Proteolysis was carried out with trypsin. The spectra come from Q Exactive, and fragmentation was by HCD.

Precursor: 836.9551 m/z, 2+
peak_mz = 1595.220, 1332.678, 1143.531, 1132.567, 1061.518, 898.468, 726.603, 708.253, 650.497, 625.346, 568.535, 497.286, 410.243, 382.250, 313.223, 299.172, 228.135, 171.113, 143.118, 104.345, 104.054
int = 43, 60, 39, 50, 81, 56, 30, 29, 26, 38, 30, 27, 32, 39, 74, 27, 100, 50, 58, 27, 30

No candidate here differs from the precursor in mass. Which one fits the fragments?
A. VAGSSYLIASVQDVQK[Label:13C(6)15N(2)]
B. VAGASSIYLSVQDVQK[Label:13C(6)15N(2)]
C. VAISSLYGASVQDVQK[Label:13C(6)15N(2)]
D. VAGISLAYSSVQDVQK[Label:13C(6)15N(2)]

Candidate D, VAGISLAYSSVQDVQK[Label:13C(6)15N(2)].

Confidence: 99%
Fragment matches: 228.135 b3; 1061.518 y9; 1332.678 y12; 143.118 a2; 898.468 y8; 171.113 b2; 1132.567 y10; 382.250 y3; 625.346 y5; 410.243 b5-H2O; 497.286 y4